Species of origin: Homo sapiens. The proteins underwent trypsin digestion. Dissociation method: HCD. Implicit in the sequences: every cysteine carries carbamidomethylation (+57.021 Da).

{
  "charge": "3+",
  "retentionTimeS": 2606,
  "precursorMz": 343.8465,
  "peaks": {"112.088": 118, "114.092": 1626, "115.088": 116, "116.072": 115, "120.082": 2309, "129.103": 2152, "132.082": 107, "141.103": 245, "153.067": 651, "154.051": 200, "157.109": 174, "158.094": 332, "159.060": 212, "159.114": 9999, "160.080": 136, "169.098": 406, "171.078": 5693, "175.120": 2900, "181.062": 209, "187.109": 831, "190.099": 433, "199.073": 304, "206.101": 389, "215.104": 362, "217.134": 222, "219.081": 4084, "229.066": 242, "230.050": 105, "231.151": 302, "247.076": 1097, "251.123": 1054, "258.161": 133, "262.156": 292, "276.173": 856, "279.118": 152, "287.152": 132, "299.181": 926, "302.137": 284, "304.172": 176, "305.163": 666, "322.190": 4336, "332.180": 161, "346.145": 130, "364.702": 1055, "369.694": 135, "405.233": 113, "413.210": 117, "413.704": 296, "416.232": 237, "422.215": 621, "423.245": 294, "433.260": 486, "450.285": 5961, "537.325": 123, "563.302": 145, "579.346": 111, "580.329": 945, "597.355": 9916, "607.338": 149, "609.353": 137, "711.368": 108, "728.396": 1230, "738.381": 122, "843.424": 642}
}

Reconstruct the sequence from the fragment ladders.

Precursor m/z = 343.8465, charge = 3+, neutral mass = 1028.518 Da.

y-ion ladder, read starting at the C-terminus, from H2O plus a proton (19.018):
y1 175.120: +156.102 = R
y2 322.190: +147.070 = F
y3 450.285: +128.095 = K
y4 597.355: +147.070 = F
y5 728.396: +131.041 = M
y6 843.424: +115.028 = D
Delta mass, final y ion to intact peptide (MH+): 186.10 = a gap that could be S + V

The b ions, taken from the N-terminus, build up from a proton (1.007):
b2 187.109: +186.102 = a gap that could be S + V
b3 302.137: +115.028 = D

Sequence with mass gaps: [186.102]DMFKFR.

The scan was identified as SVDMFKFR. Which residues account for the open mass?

Gap 186.102 -> SV (186.100)
Whole peptide: calculated 1028.511 Da, measured 1028.518.

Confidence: almost certain
Ion assignments: a2 = 159.114, y4 = 597.355, y3 = 450.285, y2 = 322.190, int. DM-CO = 219.081, y1 = 175.120, imm F = 120.082, y5 = 728.396, int. DM = 247.076, y5++ = 364.702, int. MF-CO = 251.123, y4-NH3 = 580.329, y4++ = 299.181, int. FK = 276.173, b2 = 187.109, y2-NH3 = 305.163, y6 = 843.424, y6++ = 422.215, y3-NH3 = 433.260, b2-H2O = 169.098, int. VD = 215.104, y1-NH3 = 158.094, y6-NH3++ = 413.704, int. FKF = 423.245, b3 = 302.137, y3-NH3++ = 217.134, y1-H2O = 157.109, int. MF = 279.118, int. VDM = 346.145, imm R-NH3 = 112.088, y6-H2O++ = 413.210, y4-H2O = 579.346, y5-NH3 = 711.368